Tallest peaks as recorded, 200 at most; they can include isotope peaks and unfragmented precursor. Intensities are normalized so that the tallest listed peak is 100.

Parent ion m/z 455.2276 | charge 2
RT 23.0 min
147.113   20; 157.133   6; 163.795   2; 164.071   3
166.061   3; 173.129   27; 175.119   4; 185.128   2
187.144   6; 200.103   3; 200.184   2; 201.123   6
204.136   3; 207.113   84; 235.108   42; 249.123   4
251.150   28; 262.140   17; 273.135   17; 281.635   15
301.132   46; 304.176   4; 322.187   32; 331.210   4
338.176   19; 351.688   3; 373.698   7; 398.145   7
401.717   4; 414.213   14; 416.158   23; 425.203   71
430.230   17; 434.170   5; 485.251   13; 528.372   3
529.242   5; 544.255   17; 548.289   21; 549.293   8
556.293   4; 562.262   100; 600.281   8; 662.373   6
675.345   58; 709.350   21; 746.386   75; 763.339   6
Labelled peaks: 147.113 y1; 262.140 y2; 425.203 y3; 562.262 y4; 281.635 y4++; 675.345 y5; 338.176 y5++; 746.386 y6; 373.698 y6++; 235.108 b2; 485.251 b4; 763.339 b6; 544.255 y4-H2O; 207.113 a2; 157.133 internal-AI-CO; 185.128 internal-AI; 251.150 internal-IH; 273.135 internal-HY-CO; 301.132 internal-HY; 322.187 internal-AIH; 414.213 internal-IHY; 416.158 internal-HYD; 529.242 internal-IHYD
Interpretation: YAIHYDK
Reliability: 0.99
Modifications: none; Chemical formula: C43H60N10O12; Precursor error: +1.6 ppm; Share of listed intensity explained: 80%; Bond coverage: 6 of 6; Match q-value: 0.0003; Observed mass: 908.441 Da; Order not shown by the fragments: none

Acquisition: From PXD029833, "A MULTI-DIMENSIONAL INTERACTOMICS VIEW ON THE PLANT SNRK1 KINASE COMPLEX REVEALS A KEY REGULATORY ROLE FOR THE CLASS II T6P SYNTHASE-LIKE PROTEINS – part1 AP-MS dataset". Sample from Arabidopsis thaliana. The enzyme used for digestion was trypsin.